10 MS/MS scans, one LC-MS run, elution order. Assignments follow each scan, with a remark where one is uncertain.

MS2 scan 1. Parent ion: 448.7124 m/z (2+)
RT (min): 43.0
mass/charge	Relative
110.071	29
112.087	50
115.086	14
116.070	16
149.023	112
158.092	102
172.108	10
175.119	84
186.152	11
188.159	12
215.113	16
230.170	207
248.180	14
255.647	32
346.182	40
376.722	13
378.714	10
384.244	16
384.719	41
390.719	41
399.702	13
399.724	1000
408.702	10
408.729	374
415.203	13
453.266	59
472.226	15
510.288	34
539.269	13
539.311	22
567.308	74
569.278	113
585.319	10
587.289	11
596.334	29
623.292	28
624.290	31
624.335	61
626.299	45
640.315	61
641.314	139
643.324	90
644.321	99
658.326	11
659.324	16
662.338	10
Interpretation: unidentified
Observed mass: 895.410 Da

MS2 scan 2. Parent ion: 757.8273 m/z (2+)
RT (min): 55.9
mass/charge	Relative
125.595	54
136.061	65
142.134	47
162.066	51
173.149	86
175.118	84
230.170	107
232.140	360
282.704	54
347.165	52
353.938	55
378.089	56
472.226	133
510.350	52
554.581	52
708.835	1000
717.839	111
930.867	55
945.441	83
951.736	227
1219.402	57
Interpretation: no confident match
Observed mass: 1513.640 Da

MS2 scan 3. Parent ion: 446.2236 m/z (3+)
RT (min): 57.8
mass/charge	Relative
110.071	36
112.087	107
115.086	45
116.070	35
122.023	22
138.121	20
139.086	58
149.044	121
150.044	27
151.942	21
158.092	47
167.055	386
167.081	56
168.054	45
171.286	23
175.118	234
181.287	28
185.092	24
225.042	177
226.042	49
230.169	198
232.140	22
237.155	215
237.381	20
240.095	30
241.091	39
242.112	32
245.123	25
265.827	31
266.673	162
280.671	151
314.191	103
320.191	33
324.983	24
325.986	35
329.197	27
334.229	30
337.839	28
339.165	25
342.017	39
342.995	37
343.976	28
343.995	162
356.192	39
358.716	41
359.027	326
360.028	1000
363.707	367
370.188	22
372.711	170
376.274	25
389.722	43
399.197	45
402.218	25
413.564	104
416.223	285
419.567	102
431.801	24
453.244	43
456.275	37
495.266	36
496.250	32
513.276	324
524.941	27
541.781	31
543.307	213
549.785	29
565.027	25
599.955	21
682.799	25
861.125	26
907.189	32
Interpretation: [+229.1629]-SRSPS[+79.9663]PPGSR (fairly high)
Calculated mass: 1335.6499 Da
Observed mass: 1335.649 Da
Residues the ladder does not order: S1-R2, P7-S9
Assignments:
175.118 → y1
416.223 → y4
513.276 → y5
237.155 → b2++
280.671 → b3++
329.197 → b4++
158.092 → y1-NH3
245.123 → y2-NH3
399.197 → y4-NH3
495.266 → y5-H2O
496.250 → y5-NH3
456.275 → b2-NH3
543.307 → b3-NH3
320.191 → b4-H2O++
363.707 → b5-H3PO4++
413.564 → precursor-H3PO4+++
242.112 → PGS internal
339.165 → PPGS internal
112.087 → imm. R-NH3
230.169 → tag ion

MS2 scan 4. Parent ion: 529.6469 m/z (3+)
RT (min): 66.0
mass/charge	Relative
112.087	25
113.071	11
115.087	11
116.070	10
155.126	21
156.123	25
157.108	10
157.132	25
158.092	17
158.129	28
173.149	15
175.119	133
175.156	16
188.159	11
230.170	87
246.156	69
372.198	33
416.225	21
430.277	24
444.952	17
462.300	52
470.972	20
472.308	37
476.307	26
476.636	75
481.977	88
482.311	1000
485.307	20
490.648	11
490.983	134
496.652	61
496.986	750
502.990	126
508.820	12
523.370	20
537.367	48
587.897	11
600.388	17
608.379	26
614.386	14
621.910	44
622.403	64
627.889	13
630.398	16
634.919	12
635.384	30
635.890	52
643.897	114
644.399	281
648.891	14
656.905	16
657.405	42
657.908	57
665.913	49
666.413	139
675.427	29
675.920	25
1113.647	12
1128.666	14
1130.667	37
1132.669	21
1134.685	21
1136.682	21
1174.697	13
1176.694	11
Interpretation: [+229.1629]-K[+229.1629]K[+229.1629]ETS[+79.9663]AR (very low); alternatively [+229.1629]-K[+229.1629]K[+229.1629]ET[+79.9663]SAR (very low)
Observed mass: 1585.919 Da
Assignments for the first candidate:
175.119 → y1
246.156 → y2
537.367 → b3++
587.897 → b4++
157.108 → y1-H2O
158.092 → y1-NH3
416.225 → y4-H3PO4
622.403 → b5-H3PO4++
657.908 → b6-H3PO4++
496.986 → precursor-H3PO4+++
112.087 → imm. R-NH3
230.170 → tag ion

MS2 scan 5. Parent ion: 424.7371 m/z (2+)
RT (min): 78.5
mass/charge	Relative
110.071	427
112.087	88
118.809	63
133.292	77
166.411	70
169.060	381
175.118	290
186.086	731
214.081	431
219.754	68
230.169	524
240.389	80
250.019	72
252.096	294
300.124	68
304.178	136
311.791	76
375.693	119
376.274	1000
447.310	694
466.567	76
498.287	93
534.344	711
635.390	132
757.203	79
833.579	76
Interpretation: unidentified
Observed mass: 847.460 Da

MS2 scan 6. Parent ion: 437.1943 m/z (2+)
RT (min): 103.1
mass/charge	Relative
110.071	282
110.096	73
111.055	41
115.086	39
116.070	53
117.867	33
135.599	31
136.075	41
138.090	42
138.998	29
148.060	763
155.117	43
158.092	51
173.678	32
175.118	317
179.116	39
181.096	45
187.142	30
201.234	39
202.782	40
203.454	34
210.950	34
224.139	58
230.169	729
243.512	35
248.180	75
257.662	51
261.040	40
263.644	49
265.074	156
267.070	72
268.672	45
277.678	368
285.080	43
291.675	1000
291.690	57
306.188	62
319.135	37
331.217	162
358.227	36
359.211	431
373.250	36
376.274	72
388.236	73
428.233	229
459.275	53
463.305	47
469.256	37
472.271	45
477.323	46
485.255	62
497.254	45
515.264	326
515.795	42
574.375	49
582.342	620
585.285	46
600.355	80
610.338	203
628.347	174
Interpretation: not identified
Observed mass: 872.374 Da

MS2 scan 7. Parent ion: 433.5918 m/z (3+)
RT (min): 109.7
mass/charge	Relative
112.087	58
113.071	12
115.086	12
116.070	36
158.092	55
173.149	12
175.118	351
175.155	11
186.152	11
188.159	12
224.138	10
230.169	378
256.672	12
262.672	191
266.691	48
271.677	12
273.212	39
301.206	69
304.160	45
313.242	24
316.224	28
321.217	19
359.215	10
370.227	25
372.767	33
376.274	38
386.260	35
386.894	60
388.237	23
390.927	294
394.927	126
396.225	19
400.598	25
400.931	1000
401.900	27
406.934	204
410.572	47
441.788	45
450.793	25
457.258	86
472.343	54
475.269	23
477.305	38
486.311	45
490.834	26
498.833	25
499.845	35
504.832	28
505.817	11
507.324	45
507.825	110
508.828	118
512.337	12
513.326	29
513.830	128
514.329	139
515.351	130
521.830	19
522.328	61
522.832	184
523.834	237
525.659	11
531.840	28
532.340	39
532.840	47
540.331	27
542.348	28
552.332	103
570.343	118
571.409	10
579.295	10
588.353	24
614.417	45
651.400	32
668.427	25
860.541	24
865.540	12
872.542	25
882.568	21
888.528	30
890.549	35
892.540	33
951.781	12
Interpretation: [+229.1629]-ASS[+79.9663]LVK[+229.1629]R (fairly high); alternatively [+229.1629]-AS[+79.9663]SLVK[+229.1629]R (very low)
Calculated mass: 1297.7525 Da
Observed mass: 1297.754 Da
Residues the ladder does not order: none
Assignments for the first candidate:
175.118 → y1
266.691 → y2++
316.224 → y3++
372.767 → y4++
301.206 → b1
388.237 → b2
158.092 → y1-NH3
515.351 → y2-NH3
614.417 → y3-NH3
450.793 → y6-H3PO4++
370.227 → b2-H2O
457.258 → b3-H3PO4
570.343 → b4-H3PO4
273.212 → a1
400.931 → precursor-H3PO4+++
112.087 → imm. R-NH3
230.169 → tag ion

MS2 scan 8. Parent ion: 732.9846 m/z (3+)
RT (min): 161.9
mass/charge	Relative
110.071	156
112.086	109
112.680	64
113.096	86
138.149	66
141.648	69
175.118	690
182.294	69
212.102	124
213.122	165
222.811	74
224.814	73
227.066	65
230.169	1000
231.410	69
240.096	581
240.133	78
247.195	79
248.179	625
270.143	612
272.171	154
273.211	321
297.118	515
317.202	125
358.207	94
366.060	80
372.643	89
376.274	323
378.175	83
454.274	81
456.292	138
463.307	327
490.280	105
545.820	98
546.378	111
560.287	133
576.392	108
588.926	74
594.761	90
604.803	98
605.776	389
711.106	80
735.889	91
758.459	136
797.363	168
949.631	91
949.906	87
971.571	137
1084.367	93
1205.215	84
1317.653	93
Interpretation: unassigned
Observed mass: 2195.932 Da

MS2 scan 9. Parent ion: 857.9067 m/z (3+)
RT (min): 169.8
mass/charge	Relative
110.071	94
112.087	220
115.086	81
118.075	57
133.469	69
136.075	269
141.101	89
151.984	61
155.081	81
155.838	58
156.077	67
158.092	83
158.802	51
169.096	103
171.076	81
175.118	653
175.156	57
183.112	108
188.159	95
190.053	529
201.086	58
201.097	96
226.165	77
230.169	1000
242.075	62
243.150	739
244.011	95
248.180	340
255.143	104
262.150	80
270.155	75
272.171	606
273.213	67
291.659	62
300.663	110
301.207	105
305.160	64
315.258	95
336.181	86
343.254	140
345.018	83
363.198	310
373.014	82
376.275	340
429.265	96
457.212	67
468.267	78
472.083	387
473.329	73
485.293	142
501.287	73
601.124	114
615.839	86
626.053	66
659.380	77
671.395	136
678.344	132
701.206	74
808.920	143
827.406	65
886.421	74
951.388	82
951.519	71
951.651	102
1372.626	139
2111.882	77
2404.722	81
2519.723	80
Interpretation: not identified
Observed mass: 2570.698 Da

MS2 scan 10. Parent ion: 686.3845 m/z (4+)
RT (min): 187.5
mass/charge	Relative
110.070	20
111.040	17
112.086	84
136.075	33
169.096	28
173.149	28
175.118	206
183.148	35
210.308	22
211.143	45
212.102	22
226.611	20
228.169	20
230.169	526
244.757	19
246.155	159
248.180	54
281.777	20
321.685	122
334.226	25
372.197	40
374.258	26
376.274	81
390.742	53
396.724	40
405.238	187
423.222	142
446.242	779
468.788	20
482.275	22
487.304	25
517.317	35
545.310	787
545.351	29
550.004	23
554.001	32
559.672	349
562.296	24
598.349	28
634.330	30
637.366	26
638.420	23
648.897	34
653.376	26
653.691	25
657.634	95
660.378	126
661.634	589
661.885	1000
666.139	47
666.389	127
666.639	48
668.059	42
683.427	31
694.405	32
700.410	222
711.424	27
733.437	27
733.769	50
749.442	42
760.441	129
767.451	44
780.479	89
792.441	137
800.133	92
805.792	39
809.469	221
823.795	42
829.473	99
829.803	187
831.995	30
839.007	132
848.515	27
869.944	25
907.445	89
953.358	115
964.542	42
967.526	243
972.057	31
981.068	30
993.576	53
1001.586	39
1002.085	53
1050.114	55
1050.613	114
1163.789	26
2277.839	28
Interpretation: unidentified
Observed mass: 2741.509 Da

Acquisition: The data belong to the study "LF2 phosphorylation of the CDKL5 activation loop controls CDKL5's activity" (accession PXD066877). Taxon: Chlamydomonas reinhardtii. Conditions of this sample: method: TMT 6-plex, Q Exactive Plus. Enzyme: trypsin. Peptide fragmentation: HCD.